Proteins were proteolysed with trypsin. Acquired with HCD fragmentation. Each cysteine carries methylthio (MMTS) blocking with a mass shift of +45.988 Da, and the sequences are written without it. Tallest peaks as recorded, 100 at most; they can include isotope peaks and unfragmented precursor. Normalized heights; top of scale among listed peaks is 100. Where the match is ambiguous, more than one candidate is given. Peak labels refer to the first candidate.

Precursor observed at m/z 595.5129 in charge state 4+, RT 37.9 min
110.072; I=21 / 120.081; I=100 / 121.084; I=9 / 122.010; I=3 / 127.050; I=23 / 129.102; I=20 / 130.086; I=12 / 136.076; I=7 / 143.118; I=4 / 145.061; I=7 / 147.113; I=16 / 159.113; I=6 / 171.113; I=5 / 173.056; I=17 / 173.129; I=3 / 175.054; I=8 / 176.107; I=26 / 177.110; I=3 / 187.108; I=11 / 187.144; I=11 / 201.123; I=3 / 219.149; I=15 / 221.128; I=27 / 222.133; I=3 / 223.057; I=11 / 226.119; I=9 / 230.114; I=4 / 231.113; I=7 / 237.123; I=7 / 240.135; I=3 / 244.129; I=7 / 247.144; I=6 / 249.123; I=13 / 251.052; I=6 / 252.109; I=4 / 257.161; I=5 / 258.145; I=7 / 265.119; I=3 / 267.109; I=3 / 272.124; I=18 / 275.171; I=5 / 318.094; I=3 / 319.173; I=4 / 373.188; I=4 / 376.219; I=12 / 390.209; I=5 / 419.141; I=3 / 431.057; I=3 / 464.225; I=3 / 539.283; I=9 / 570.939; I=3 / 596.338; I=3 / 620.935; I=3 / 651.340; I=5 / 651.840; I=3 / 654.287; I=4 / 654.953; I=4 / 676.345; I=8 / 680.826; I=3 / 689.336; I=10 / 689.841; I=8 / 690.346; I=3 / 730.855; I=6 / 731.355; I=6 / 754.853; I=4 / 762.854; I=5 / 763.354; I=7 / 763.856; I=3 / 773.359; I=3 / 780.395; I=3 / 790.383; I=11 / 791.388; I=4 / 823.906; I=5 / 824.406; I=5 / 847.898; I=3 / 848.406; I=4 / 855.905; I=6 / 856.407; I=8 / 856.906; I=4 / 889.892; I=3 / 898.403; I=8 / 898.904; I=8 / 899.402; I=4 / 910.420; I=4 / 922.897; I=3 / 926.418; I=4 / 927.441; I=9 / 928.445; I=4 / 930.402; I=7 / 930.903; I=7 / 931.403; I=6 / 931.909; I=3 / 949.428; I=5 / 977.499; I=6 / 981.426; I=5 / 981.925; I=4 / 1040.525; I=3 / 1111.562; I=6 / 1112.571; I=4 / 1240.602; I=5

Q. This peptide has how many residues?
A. Length: 20 residues.

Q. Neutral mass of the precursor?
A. It is 2378.022 Da, since (m/z − 1.00728) × 4 gives that value.

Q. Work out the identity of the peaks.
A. y1 = 147.113, y2 = 275.171, y3 = 376.219, y4 = 539.283, y5 = 676.345, y5 3+ = 226.119, y6 = 790.383, y7 = 927.441, y7 2+ = 464.225, y8 = 1040.525, y9 = 1111.562, y10 = 1240.602, y11 2+ = 689.336, y12 2+ = 762.854, y14 2+ = 855.905, y14 3+ = 570.939, y15 2+ = 930.402, y16 3+ = 654.287, b2 = 173.056, b3 = 272.124, y1-H2O = 129.102, y1-NH3 = 130.086, y2-H2O = 257.161, y2-NH3 = 258.145, y6-NH3 = 773.359, y7-NH3 = 910.420, y11-NH3 2+ = 680.826, y12-CH4SO 2+ = 730.855, y14-CH4SO 2+ = 823.906, y15-CH4SO 2+ = 898.403, a2 = 145.061, a3 = 244.129, int SV-CO = 159.113, int SV = 187.108, int VF-CO = 219.149, int FT-CO = 221.128, int TC-CO = 223.057, int TQ = 230.114, int FT-H2O = 231.113, int YT-CO = 237.123, int VF = 247.144, int FT = 249.123, int TC = 251.052, int HN = 252.109, int YT = 265.119, int HE = 267.109, imm. H = 110.072, imm. F = 120.081, imm. Y = 136.076, imm. F M+1 = 121.084, int FT-CO M+1 = 222.133, y11 2+ M+1 = 689.841, y11 2+ M+2 = 690.346, y12-CH4SO 2+ M+1 = 731.355, y12 2+ M+1 = 763.354, y12 2+ M+2 = 763.856, y6 M+1 = 791.388, y14-CH4SO 2+ M+1 = 824.406, y14 2+ M+1 = 856.407, y14 2+ M+2 = 856.906, y15-CH4SO 2+ M+1 = 898.904, y15-CH4SO 2+ M+2 = 899.402, y7 M+1 = 928.445, y15 2+ M+1 = 930.903, y15 2+ M+2 = 931.403, y15 2+ M+3 = 931.909, y9 M+1 = 1112.571

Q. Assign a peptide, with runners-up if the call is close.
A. GDVFTCSVM[+15.9949]HEALHNHYTQK
Reliability: 99%
Other possibilities: n/a

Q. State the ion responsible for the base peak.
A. Ion imm. F is the peak at m/z 120.081: the immonium ion of phenylalanine.

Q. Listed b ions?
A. b2 and b3.

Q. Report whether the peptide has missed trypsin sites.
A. No site was missed.